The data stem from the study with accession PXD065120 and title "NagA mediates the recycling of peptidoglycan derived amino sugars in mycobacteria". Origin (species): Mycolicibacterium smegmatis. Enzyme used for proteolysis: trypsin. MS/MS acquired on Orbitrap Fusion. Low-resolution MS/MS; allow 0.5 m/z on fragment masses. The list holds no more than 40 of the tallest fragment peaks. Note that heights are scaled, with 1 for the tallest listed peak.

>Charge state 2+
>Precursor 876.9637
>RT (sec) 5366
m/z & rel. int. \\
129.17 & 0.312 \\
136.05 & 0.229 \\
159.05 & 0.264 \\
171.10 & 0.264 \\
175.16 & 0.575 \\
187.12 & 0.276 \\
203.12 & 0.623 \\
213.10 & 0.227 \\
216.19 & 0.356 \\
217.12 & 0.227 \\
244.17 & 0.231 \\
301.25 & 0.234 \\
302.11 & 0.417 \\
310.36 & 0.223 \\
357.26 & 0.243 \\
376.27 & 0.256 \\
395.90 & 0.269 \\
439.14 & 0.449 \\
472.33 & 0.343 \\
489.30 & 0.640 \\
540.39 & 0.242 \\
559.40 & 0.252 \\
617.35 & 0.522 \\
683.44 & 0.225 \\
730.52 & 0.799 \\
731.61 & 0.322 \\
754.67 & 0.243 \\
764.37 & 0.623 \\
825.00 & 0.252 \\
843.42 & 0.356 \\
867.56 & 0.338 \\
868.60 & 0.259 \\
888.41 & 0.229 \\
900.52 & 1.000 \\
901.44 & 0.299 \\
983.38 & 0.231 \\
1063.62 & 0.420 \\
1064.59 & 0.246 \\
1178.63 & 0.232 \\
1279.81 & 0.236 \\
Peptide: AMVLDGAIDPALNPIDK
Chance of being right: 90%
Modified residues: none | Formula: C77H129N19O25S | Monoisotopic mass: 1751.9128 Da | Precursor mass error: +0.0 ppm | Intensity explained: 25% | Backbone bonds with an ion: 5 of 16 | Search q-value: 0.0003 | Observed mass: 1751.913 Da
Ions assigned: b2 203.12, a2 175.16, b3 302.11, y4 472.33, y8 867.56, y1-18 129.17, a6 559.40, y3-18 357.26, y2-18 244.17, b10 983.38